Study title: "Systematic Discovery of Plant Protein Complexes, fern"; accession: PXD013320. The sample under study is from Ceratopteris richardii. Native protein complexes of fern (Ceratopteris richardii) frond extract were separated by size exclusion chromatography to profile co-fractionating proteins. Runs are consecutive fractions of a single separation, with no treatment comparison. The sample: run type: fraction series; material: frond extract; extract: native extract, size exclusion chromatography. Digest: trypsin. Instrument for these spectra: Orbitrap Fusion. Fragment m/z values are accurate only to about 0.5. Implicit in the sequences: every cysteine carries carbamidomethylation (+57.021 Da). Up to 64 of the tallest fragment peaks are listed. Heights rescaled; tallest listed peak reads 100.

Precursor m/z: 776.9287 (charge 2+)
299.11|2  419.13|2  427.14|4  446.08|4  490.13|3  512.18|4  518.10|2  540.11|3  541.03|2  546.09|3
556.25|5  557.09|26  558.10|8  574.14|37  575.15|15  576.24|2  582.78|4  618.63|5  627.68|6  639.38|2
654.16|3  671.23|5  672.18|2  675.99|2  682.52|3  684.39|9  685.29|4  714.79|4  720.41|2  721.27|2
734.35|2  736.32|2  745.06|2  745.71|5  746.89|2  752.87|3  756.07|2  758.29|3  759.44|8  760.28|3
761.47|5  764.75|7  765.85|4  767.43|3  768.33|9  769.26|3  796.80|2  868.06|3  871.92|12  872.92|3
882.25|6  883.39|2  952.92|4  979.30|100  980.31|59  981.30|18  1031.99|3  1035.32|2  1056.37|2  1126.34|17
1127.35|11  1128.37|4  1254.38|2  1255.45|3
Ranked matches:
  ANIQFPPPAVVQGSK - very strong, 99%
Molecular formula: C71H113N19O20
Calculated monoisotopic mass: 1551.8409 Da
Matched intensity: 66%
Bond coverage: 7 of 14
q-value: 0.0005
Protein match: Lipoxygenase (KP509_38G012900, A0A8T2Q1X5)
Species: Ceratopteris richardii
Labelled peaks: 419.13 -> y4, 518.10 -> y5, 882.25 -> y9, 979.30 -> y10, 490.13 -> y10 2+, 1126.34 -> y11, 1254.38 -> y12, 627.68 -> y12 2+, 684.39 -> y13 2+, 299.11 -> b3, 427.14 -> b4, 574.14 -> b5, 1035.32 -> b10, 556.25 -> b5-H2O, 557.09 -> b5-NH3, 654.16 -> b6-NH3, 546.09 -> a5, 558.10 -> b5-NH3 isotope, 575.15 -> b5 isotope, 883.39 -> y9 isotope, 980.31 -> y10 isotope, 1127.35 -> y11 isotope